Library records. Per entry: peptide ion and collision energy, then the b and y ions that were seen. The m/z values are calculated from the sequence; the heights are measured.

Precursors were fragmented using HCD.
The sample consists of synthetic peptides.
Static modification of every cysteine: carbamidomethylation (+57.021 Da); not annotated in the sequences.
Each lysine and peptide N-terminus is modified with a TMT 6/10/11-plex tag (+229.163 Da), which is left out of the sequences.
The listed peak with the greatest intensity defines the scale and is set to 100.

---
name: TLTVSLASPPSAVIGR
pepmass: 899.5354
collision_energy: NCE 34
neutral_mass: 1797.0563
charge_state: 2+
mass_to_charge: [175.12, 232.14, 331.22, 345.22, 444.29, 515.33, 545.35, 602.36, 644.42, 677.89, 699.41, 731.45, 796.47, 844.53, 883.50, 915.57, 954.54, 1002.60, 1067.62, 1154.65, 1253.72, 1354.77, 1453.85, 1467.85, 1623.95]
abundance: [22, 13, 75, 12, 73, 5, 94, 2, 66, 2, 11, 60, 100, 40, 70, 69, 62, 82, 28, 80, 31, 42, 3, 24, 3]
ann: ["y1", "y2", "b1", "y3", "y4", "y5", "b3", "y6", "b4", "y14²⁺", "y7", "b5", "y8", "b6", "y9", "b7", "y10", "b8", "y11", "y12", "y13", "y14", "b13", "y15", "b15"]

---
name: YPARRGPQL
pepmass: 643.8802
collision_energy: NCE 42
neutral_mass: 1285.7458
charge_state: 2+
mass_to_charge: [357.21, 359.22, 393.23, 414.23, 437.27, 447.77, 465.78, 490.29, 514.30, 561.32, 570.34, 578.33, 717.42, 726.44, 894.53]
abundance: [11, 4, 100, 3, 21, 26, 8, 4, 9, 14, 45, 27, 11, 3, 36]
ann: ["y3", "b4²⁺", "b1", "y4", "b5²⁺", "y8²⁺", "b6²⁺", "b2", "b7²⁺", "b3", "y5", "b8²⁺", "b4", "y6", "y8"]

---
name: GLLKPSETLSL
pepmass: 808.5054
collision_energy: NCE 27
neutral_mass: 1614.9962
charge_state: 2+
mass_to_charge: [219.13, 287.19, 332.22, 400.28, 484.34, 513.36, 527.85, 592.38, 642.90, 699.44, 742.96, 746.39, 870.62, 1103.65, 1183.75, 1216.73]
abundance: [3, 5, 1, 10, 1, 10, 5, 31, 45, 100, 68, 15, 19, 4, 1, 2]
ann: ["y2", "b1", "y3", "b2", "b5²⁺", "b3", "b6²⁺", "b7²⁺", "b8²⁺", "b9²⁺", "b10²⁺", "y7", "b4", "y8", "b7", "y9"]

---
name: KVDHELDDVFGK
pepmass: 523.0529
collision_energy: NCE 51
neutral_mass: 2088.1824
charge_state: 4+
mass_to_charge: [294.22, 313.53, 343.75, 356.55, 376.28, 401.27, 433.30, 469.79, 534.32, 580.37, 587.43, 648.37, 705.89, 801.52]
abundance: [4, 3, 3, 2, 8, 100, 37, 18, 9, 14, 3, 3, 1, 5]
ann: ["b1²⁺", "b4³⁺", "b2²⁺", "b5³⁺", "y1", "b3²⁺", "y2", "b4²⁺", "b5²⁺", "y3", "b1", "b7²⁺", "b8²⁺", "b3"]

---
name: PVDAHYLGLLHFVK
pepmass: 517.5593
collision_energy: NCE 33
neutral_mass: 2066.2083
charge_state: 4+
mass_to_charge: [311.71, 375.21, 376.28, 380.24, 426.29, 436.78, 456.74, 475.34, 482.61, 485.96, 493.32, 509.64, 513.28, 521.83, 531.63, 541.32, 541.80, 578.38, 598.34, 612.36, 622.41, 654.88, 659.91, 723.41, 728.44, 749.41, 759.47, 872.56, 912.48]
abundance: [3, 71, 64, 43, 4, 8, 35, 95, 39, 18, 5, 49, 23, 33, 8, 95, 96, 49, 77, 65, 100, 40, 74, 7, 4, 13, 17, 2, 2]
ann: ["y3²⁺", "b5²⁺", "y1", "y4²⁺", "b2", "y5²⁺", "b6²⁺", "y2", "b11³⁺", "y10³⁺", "y6²⁺", "y11³⁺", "b7²⁺", "y7²⁺", "b12³⁺", "b3", "b8²⁺", "y8²⁺", "b9²⁺", "b4", "y3", "b10²⁺", "y9²⁺", "b11²⁺", "y10²⁺", "b5", "y4", "y5", "b6"]

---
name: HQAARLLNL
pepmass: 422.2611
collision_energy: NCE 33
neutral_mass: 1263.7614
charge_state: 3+
mass_to_charge: [132.10, 184.12, 246.14, 248.15, 283.67, 319.18, 367.23, 397.24, 453.78, 495.29, 510.32, 566.32, 567.34, 628.41, 637.36, 699.45, 770.49, 898.55]
abundance: [24, 18, 5, 36, 11, 3, 77, 52, 36, 8, 59, 3, 100, 3, 3, 13, 12, 2]
ann: ["y1", "b1²⁺", "y2", "b2²⁺", "b3²⁺", "b4²⁺", "b1", "b5²⁺", "b6²⁺", "b2", "b7²⁺", "b3", "b8²⁺", "y5", "b4", "y6", "y7", "y8"]

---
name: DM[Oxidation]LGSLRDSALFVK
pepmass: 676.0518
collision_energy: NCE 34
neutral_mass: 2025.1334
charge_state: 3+
mass_to_charge: [311.71, 345.20, 368.25, 376.28, 475.34, 492.23, 509.78, 567.29, 582.85, 605.32, 610.81, 622.41, 639.39, 646.33, 682.91, 702.87, 711.42, 735.50, 749.37, 767.96, 776.41, 806.53, 825.94, 841.48, 862.45, 893.57, 1008.59]
abundance: [2, 57, 2, 100, 66, 6, 14, 37, 5, 8, 6, 79, 16, 7, 8, 12, 24, 26, 9, 21, 13, 13, 10, 13, 6, 20, 11]
ann: ["y3²⁺", "b1", "y4²⁺", "y1", "y2", "b2", "b7²⁺", "b8²⁺", "y8²⁺", "b3", "b9²⁺", "y3", "y9²⁺", "b10²⁺", "y10²⁺", "b11²⁺", "y11²⁺", "y4", "b5", "y12²⁺", "b12²⁺", "y5", "b13²⁺", "y13²⁺", "b6", "y6", "y7"]

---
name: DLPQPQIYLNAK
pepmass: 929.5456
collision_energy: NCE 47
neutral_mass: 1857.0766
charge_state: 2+
mass_to_charge: [345.20, 376.28, 447.31, 458.28, 555.33, 561.36, 674.44, 683.39, 837.50, 908.50]
abundance: [100, 11, 16, 21, 5, 4, 2, 6, 1, 1]
ann: ["b1", "y1", "y2", "b2", "b3", "y3", "y4", "b4", "y5", "b6"]

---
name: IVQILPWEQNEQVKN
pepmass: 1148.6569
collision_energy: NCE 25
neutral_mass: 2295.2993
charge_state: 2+
mass_to_charge: [343.25, 442.32, 490.32, 570.38, 589.39, 683.47, 717.45, 750.89, 796.55, 807.43, 846.49, 928.00, 960.53, 977.53, 1079.68, 1082.63, 1088.59, 1208.72, 1217.63, 1403.71, 1500.76, 1613.85]
abundance: [12, 15, 9, 16, 4, 38, 4, 5, 100, 3, 2, 1, 4, 2, 2, 23, 4, 4, 3, 2, 22, 3]
ann: ["b1", "b2", "y2", "b3", "y3", "b4", "y4", "y10²⁺", "b5", "y11²⁺", "y5", "y13²⁺", "y6", "y14²⁺", "b7", "b14²⁺", "y7", "b8", "y8", "y9", "y10", "y11"]

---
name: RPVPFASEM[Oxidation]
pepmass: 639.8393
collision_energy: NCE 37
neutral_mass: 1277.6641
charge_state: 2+
mass_to_charge: [166.05, 295.10, 340.23, 382.13, 386.27, 413.76, 449.28, 453.16, 483.32, 492.80, 557.32, 582.39, 679.45, 697.29, 826.51, 893.41, 897.55, 984.58, 1113.63]
abundance: [80, 7, 34, 9, 47, 70, 74, 3, 6, 88, 100, 40, 6, 7, 46, 2, 48, 36, 18]
ann: ["y1", "y2", "b4²⁺", "y3", "b1", "b5²⁺", "b6²⁺", "y4", "b2", "b7²⁺", "b8²⁺", "b3", "b4", "y6", "b5", "y8", "b6", "b7", "b8"]

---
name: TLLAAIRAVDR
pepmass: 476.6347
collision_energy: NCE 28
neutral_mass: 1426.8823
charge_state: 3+
mass_to_charge: [175.12, 290.15, 308.68, 331.22, 365.22, 389.21, 400.74, 436.26, 444.30, 460.25, 484.83, 492.80, 520.34, 549.34, 557.39, 569.88, 627.39, 628.42, 699.46, 812.54, 1097.68]
abundance: [63, 2, 1, 4, 2, 4, 1, 1, 15, 17, 10, 3, 3, 7, 16, 7, 100, 23, 19, 2, 2]
ann: ["y1", "y2", "y5²⁺", "b1", "y6²⁺", "y3", "y7²⁺", "y8²⁺", "b2", "y4", "b7²⁺", "y9²⁺", "b8²⁺", "y10²⁺", "b3", "b9²⁺", "b10²⁺", "b4", "b5", "b6", "y10"]

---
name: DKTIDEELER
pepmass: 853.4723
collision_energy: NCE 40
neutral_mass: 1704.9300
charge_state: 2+
mass_to_charge: [175.12, 304.16, 345.20, 417.25, 516.31, 546.29, 580.83, 645.35, 675.33, 681.38, 701.90, 702.46, 766.42, 790.36, 803.50, 903.44, 1004.49, 1031.61, 1160.66, 1289.70, 1361.75]
abundance: [100, 11, 32, 34, 41, 23, 17, 24, 88, 13, 4, 8, 4, 9, 7, 4, 7, 24, 6, 6, 7]
ann: ["y1", "y2", "b1", "y3", "b5²⁺", "y4", "b6²⁺", "b7²⁺", "y5", "y9²⁺", "b8²⁺", "b2", "b9²⁺", "y6", "b3", "y7", "y8", "b5", "b6", "b7", "y9"]